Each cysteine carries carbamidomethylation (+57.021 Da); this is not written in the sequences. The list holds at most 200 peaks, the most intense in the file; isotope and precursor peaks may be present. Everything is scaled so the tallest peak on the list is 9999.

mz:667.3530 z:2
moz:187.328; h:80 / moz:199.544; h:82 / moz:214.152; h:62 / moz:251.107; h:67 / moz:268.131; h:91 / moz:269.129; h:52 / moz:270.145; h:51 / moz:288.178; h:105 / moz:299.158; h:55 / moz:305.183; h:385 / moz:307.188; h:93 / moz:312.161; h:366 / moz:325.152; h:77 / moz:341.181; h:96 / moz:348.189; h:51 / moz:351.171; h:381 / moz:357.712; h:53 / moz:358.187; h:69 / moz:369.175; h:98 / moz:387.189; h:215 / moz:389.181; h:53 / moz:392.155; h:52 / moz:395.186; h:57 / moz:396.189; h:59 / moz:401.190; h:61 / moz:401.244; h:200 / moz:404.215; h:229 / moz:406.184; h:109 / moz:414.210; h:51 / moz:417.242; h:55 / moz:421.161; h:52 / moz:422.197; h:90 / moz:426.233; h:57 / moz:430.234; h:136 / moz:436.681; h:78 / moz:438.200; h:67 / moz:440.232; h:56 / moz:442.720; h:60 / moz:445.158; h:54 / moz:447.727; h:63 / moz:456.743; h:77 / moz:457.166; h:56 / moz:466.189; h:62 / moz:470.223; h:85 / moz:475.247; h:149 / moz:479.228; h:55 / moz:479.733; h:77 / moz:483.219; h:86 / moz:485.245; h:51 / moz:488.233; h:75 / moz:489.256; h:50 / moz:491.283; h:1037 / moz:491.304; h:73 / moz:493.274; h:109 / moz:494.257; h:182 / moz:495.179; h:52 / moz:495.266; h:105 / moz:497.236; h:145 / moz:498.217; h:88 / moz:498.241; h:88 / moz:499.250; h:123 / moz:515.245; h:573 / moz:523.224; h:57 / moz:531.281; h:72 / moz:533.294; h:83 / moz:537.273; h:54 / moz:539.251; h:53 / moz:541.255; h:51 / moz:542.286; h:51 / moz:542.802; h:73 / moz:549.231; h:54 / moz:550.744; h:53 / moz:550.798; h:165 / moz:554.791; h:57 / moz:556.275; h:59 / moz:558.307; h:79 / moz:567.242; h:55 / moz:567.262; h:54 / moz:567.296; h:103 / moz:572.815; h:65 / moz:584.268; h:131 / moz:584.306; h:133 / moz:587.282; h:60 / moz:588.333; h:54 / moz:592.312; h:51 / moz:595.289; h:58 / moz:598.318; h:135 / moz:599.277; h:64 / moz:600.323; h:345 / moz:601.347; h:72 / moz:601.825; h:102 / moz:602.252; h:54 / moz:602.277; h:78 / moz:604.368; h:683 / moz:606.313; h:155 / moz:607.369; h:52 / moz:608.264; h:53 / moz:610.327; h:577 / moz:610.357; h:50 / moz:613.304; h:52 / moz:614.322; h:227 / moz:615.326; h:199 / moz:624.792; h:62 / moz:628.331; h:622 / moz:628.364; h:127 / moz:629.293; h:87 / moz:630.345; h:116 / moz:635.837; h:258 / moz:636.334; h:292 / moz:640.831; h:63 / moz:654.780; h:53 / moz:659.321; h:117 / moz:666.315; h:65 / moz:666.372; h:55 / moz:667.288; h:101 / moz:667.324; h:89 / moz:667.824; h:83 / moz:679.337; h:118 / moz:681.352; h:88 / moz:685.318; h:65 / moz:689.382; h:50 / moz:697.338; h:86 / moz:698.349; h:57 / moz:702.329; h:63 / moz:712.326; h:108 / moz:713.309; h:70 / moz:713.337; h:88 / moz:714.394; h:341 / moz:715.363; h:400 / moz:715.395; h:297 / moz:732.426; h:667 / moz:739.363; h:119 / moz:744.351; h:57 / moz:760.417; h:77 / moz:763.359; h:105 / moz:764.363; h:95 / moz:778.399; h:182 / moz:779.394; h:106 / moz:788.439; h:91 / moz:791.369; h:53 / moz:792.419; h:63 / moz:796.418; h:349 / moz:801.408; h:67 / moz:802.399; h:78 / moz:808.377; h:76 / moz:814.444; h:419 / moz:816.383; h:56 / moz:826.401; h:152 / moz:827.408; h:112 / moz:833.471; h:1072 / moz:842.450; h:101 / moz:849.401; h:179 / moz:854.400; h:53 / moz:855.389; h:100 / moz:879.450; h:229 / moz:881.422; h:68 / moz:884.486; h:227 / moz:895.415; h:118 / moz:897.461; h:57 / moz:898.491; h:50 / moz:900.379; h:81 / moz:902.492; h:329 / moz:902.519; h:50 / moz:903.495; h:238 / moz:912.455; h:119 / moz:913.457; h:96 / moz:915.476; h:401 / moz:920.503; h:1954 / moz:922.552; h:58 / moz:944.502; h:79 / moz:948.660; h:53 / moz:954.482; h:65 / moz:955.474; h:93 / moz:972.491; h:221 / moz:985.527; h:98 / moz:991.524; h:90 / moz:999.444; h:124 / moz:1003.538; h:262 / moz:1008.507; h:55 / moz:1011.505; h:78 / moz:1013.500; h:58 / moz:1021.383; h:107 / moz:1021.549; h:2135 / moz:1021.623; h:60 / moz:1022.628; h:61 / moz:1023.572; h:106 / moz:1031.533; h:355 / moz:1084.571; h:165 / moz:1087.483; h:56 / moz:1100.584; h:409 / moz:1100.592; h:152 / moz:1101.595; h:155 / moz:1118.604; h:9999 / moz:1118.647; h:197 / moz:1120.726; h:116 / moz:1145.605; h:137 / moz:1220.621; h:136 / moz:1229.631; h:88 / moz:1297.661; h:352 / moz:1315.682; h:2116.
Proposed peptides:
1) NTPTSTQISVTGK - confident
Modified residues: none | Elemental formula: C55H96N16O22 | Monoisotopic mass: 1332.6885 Da | Error: +2.2 ppm | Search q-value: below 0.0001 | Measured neutral mass: 1332.691 Da | Order not fixed by the main ion series: S9-V10, T11-K13
Explained peaks: 305.183 [y3], 491.283 [y5], 604.368 [y6], 732.426 [y7], 833.471 [y8], 417.242 [y8 2+], 920.503 [y9], 1021.549 [y10], 1118.604 [y11], 610.327 [y12 2+], 602.277 [b6], 357.712 [y7-H2O 2+], 902.492 [y9-H2O], 1003.538 [y10-H2O], 1100.592 [y11-H2O], 550.798 [y11-H2O 2+], 601.825 [y12-NH3 2+], 396.189 [b4-H2O], 483.219 [b5-H2O], 584.268 [b6-H2O], 712.326 [b7-H2O], 713.309 [b7-NH3], 826.401 [b8-NH3], 912.455 [b9-H2O], 1011.505 [b10-H2O], 387.189 [int. TPTS], 515.245 [int. PTSTQ], 628.331 [int. PTSTQI], 827.408 [b8-NH3 M+1], 903.495 [y9-H2O M+1], 913.457 [b9-H2O M+1], 1101.595 [y11-H2O M+1]

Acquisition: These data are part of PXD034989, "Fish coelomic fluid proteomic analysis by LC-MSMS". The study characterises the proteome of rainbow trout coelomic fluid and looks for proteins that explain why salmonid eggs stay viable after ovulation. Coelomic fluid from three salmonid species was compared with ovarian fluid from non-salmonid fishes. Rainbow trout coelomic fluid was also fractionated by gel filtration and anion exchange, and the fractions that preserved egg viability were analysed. Digestion protease: trypsin. Mass spectrometer: timsTOF Pro.